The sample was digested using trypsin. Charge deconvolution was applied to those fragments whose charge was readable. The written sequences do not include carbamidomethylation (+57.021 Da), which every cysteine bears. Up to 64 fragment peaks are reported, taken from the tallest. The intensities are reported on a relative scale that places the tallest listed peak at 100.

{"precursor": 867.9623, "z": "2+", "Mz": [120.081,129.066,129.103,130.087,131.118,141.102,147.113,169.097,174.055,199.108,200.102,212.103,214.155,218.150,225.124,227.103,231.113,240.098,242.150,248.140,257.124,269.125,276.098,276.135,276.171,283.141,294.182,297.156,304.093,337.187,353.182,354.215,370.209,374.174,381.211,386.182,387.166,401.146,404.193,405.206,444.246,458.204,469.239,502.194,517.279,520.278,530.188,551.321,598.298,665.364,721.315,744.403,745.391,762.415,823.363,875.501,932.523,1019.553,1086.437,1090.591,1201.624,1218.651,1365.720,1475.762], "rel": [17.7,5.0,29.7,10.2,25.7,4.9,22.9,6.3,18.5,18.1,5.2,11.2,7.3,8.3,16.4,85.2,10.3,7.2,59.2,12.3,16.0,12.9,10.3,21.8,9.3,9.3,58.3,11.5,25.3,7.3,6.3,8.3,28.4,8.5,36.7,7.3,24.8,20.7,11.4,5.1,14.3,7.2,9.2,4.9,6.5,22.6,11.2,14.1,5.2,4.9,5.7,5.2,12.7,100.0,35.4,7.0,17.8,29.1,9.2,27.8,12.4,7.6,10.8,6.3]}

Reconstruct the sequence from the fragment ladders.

For the precursor at m/z 867.9623 in charge state 2+, the neutral mass is 1733.910 Da.

The y series goes from the C-terminus, and its starting value is water plus a proton (19.018):
y1 147.113: +128.095 = K
y2 294.182: +147.069 = F
y3 381.211: +87.029 = S
y5 551.321: +170.110 = a mass that would fit A + V, or G + L/I
y6 665.364: +114.043 = N
y7 762.415: +97.051 = P
y8 875.501: +113.086 = L/I
y9 932.523: +57.022 = G
y10 1019.553: +87.030 = S
y11 1090.591: +71.038 = A
y12 1218.651: +128.060 = Q
y13 1365.720: +147.069 = F
From the end of the y ladder to the whole peptide (MH+): 369.20 = an unresolved gap

With a proton (1.007) as the starting point, the b ladder from the N-terminus reads:
b2 242.150: +241.143 = a mass that would fit L/I + Q
b3 370.209: +128.059 = Q
b4 517.279: +147.070 = F

From these steps alone: [241.143]QFQASGLPN[170.110]SFK. Mass does not tell L from I, so L stands for either.

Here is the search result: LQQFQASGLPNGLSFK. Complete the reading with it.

241.143 = LQ (calculated 241.143)
170.110 = GL (calculated 170.106)
Calculated mass 1733.910 Da; observed 1733.910 Da.

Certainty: high, 99%
Assignments: y1 +K at 147.113; y2 +F at 294.182; y3 +S at 381.211; y5 +GL at 551.321; y6 +N at 665.364; y7 +P at 762.415; y8 +L at 875.501; y9 +G at 932.523; y10 +S at 1019.553; y11 +A at 1090.591; y12 +Q at 1218.651; y13 +F at 1365.720; b2 +LQ at 242.150; b3 +Q at 370.209; b4 +F at 517.279; y1-18 at 129.103; y1-17 at 130.087; y2-18 at 276.171; y7-18 at 744.403; y7-17 at 745.391; y12-17 at 1201.624; y14-18 at 1475.762; b2-17 at 225.124; b3-17 at 353.182; a2 at 214.155; int(QA) at 200.102; int(PN) at 212.103; int(QF-28) at 248.140; int(QQ) at 257.124; int(PNG) at 269.125; int(QF) at 276.135; int(QQF) at 404.193; int(PNGLS) at 469.239; F immonium at 120.081